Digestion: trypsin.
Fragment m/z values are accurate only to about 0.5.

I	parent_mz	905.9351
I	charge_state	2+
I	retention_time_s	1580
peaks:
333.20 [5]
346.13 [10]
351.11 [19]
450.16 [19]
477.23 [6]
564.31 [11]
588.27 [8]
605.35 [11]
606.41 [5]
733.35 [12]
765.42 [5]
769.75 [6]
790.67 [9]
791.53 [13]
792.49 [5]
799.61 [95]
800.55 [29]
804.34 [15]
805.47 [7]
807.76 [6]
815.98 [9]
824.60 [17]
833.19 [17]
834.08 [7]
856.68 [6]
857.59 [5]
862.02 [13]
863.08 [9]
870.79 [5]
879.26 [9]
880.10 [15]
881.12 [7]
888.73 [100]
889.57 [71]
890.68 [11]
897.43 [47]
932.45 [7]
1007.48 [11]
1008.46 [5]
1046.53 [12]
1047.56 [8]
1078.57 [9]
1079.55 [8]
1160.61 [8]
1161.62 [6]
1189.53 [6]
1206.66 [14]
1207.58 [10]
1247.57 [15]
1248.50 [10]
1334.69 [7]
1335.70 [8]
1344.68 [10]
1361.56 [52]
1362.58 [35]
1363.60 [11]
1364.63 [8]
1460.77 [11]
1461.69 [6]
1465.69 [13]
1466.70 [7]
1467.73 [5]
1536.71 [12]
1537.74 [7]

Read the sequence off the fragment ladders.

Charge 2+ and m/z 905.9351 put the neutral mass of the precursor at 1809.856 Da.

y series, reading in from the C-terminus, initial value water plus a proton (19.018):
y? 346.13: +327.11 = an open gap
y? 477.23: +131.10 = M
y? 605.35: +128.12 = K/Q
y? 733.35: +128.00 = K/Q
y? 804.34: +70.99 = A
y? 932.45: +128.11 = K/Q
y? 1046.53: +114.08 = N
y? 1160.61: +114.08 = N
y? 1247.57: +86.96 = S
y? 1361.56: +113.99 = N
y? 1460.77: +99.21 = V
Step from the last y ion to MH+: 350.09 = an open gap

b series, N-terminal end first, starting from the mass of a proton (1.007):
b? 351.11: +350.10 = an open gap
b? 450.16: +99.05 = V
b? 564.31: +114.15 = N
b? 765.42: +201.11 = a mass that would fit N + S
b? 879.26: +113.84 = N
b? 1007.48: +128.22 = K/Q
b? 1078.57: +71.09 = A
b? 1206.66: +128.09 = K/Q
b? 1334.69: +128.03 = K/Q
b? 1465.69: +131.00 = M
b? 1536.71: +71.02 = A
(MH+ - H2O) less the final b ion: 256.14 = possibly K/Q + K/Q

These steps get as far as <gap 350.10>VNSNN(K/Q)A(K/Q)(K/Q)MA<gap 256.14>, leaving the gaps open.

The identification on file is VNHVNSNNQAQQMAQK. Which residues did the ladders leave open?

VNH accounts for the 350.10 gap (calc. 350.170).
QK accounts for the 256.14 gap (calc. 256.154).
Calculated mass 1809.854 Da; observed 1809.856 Da.

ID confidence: near certain
Fragment annotation:
346.13 y3 +AQK
477.23 y4 +M
605.35 y5 +Q
733.35 y6 +Q
804.34 y7 +A
932.45 y8 +Q
1046.53 y9 +N
1160.61 y10 +N
1247.57 y11 +S
1361.56 y12 +N
1460.77 y13 +V
799.61 y14++ +H
856.68 y15++ +N
351.11 b3 +VNH
450.16 b4 +V
564.31 b5 +N
765.42 b7 +SN
879.26 b8 +N
1007.48 b9 +Q
1078.57 b10 +A
1206.66 b11 +Q
1334.69 b12 +Q
1465.69 b13 +M
1536.71 b14 +A
588.27 y5-NH3
1344.68 y12-NH3
333.20 b3-H2O
1189.53 b11-NH3
606.41 y5 isotope
805.47 y7 isotope
1008.46 b9 isotope
1047.56 y9 isotope
1079.55 b10 isotope
1161.62 y10 isotope
1207.58 b11 isotope
1248.50 y11 isotope
1362.58 y12 isotope
1461.69 y13 isotope
1466.70 b13 isotope
1537.74 b14 isotope